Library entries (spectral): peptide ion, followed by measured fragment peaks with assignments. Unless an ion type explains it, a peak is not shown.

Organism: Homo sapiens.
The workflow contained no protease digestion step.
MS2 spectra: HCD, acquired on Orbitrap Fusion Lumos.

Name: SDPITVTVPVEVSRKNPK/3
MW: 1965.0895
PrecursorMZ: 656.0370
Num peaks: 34
129.102 14 y1-H2O
173.128 6 internal TV-CO
175.071 4 a2
183.149 42 internal PI-CO
187.107 2 internal VS
201.123 7 internal TV
203.066 6 b2
211.144 18 internal PI
215.138 5 internal IT
244.165 8 y2
284.160 7 internal TVT-H2O
294.181 6 internal PIT-H2O
300.118 13 b3
302.170 7 internal TVT
312.191 12 internal PIT
385.207 3 a4
413.203 4 b4
496.238 2 b5-H2O
514.251 3 b5
568.331 4 y10-H2O²⁺
577.338 37 y10²⁺
588.683 26 y16³⁺
626.871 11 y11²⁺
668.388 2 y12-H2O²⁺
677.396 33 y12²⁺
726.930 29 y13²⁺
768.446 4 y14-H2O²⁺
777.454 100 y14²⁺
833.997 14 y15²⁺
882.522 10 y16²⁺
957.543 3 y8
1056.611 2 y9
1153.668 46 y10
1353.779 4 y12
Confidence: almost certain